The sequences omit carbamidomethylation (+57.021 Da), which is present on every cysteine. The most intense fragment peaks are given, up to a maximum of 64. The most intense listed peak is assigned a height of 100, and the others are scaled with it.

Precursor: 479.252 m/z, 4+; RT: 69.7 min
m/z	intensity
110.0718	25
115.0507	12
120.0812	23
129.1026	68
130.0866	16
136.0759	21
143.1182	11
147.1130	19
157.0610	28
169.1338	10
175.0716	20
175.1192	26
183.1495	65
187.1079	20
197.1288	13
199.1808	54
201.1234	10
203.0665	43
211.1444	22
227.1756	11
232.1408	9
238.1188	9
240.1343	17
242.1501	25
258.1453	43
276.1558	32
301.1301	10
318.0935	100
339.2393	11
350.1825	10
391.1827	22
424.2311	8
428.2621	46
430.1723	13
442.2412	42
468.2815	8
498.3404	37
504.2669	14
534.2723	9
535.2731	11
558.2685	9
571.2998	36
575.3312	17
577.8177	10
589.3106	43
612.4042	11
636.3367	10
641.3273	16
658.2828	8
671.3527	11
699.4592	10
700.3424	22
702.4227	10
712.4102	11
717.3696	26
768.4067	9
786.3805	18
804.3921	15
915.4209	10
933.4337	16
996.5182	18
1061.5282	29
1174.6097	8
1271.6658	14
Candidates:
1. ILSDDVPIKEYHIDEK, confident
PTMs: none
Formula: C86H136N20O29
Share of listed intensity explained: 45%
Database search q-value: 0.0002
Protein: UV excision repair protein RAD23 homolog A (Rad23a, P54726)
Position in protein: 54-69
Observed mass: 1912.979 Da
Labelled peaks:
110.0718	25	imm H
115.0507	12	?
120.0812	23	?
129.1026	68	y1-H2O
130.0866	16	y1-NH3
136.0759	21	imm Y
143.1182	11	?
147.1130	19	y1
157.0610	28	?
169.1338	10	?
175.0716	20	?
175.1192	26	?
183.1495	65	?
187.1079	20	?
197.1288	13	?
199.1808	54	a2
201.1234	10	?
203.0665	43	?
211.1444	22	?
227.1756	11	b2
232.1408	9	?
238.1188	9	?
240.1343	17	?
242.1501	25	?
258.1453	43	y2-H2O
276.1558	32	y2
301.1301	10	?
318.0935	100	internal SDD
339.2393	11	internal PIK
350.1825	10	?
391.1827	22	y3
424.2311	8	?
428.2621	46	?
430.1723	13	internal EYH
442.2412	42	?
468.2815	8	internal PIKE
498.3404	37	?
504.2669	14	y4
534.2723	9	y13+++
535.2731	11	?
558.2685	9	internal KEYH
571.2998	36	?
575.3312	17	?
577.8177	10	?
589.3106	43	?
612.4042	11	?
636.3367	10	y10++
641.3273	16	y5
658.2828	8	?
671.3527	11	?
699.4592	10	?
700.3424	22	?
702.4227	10	?
712.4102	11	?
717.3696	26	?
768.4067	9	internal PIKEYH
786.3805	18	y6-H2O
804.3921	15	y6
915.4209	10	y7-H2O
933.4337	16	y7
996.5182	18	?
1061.5282	29	y8
1174.6097	8	y9
1271.6658	14	y10

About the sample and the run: The sample analysed here came from Mus musculus. Experimental condition: strain: C57BL/6J; material: isolated lung alveolar type 2 cells; genotype: Sftpc I73T knock-in with Emc3 deletion in AT2 cells (I73T/CreERT;Emc3 flox/flox). Cleavage enzyme: trypsin. Acquired on Q Exactive HF with HCD.